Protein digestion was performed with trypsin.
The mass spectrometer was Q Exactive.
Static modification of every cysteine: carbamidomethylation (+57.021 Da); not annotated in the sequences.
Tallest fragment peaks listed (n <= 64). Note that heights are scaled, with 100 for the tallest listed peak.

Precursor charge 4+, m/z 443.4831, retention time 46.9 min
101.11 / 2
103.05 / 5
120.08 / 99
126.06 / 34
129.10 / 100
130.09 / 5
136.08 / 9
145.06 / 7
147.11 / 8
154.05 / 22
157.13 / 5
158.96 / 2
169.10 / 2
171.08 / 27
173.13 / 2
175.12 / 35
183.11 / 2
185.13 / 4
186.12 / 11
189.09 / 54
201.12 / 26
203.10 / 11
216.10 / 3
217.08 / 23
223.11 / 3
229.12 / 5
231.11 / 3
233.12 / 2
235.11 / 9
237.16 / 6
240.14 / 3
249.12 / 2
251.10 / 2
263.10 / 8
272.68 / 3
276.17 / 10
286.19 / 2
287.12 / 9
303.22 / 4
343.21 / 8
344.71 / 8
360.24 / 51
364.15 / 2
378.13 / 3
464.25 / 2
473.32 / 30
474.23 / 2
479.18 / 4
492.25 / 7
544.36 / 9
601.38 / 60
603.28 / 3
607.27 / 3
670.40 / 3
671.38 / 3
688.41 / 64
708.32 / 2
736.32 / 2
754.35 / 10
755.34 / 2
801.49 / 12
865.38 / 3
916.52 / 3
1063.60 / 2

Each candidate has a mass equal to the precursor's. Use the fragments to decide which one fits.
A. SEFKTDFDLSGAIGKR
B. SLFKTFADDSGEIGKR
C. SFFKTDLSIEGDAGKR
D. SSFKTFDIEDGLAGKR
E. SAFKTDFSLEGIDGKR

Answer A: SEFKTDFDLSGAIGKR.

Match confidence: confident
Annotated peaks:
* 101.11 = imm. K
* 120.08 = imm. F
* 145.06 = SG internal
* 157.13 = AI-CO internal
* 173.13 = LS-CO internal
* 175.12 = y1
* 183.11 = LS-H2O internal
* 185.13 = AI internal
* 186.12 = GK internal
* 189.09 = a2
* 201.12 = LS internal
* 216.10 = SGA internal
* 217.08 = b2
* 229.12 = DL internal
* 235.11 = DF-CO internal
* 237.16 = y4²⁺
* 263.10 = DF internal
* 272.68 = y5²⁺
* 276.17 = FK internal
* 286.19 = y2-NH3
* 303.22 = y2
* 343.21 = y3-NH3
* 344.71 = y7²⁺
* 360.24 = y3
* 364.15 = b3
* 378.13 = DFD internal
* 464.25 = a4
* 473.32 = y4
* 474.23 = b4-H2O
* 479.18 = TDFD internal
* 492.25 = b4
* 544.36 = y5
* 601.38 = y6
* 670.40 = y7-H2O
* 671.38 = y7-NH3
* 688.41 = y7
* 708.32 = b6
* 801.49 = y8
* 916.52 = y9
* 1063.60 = y10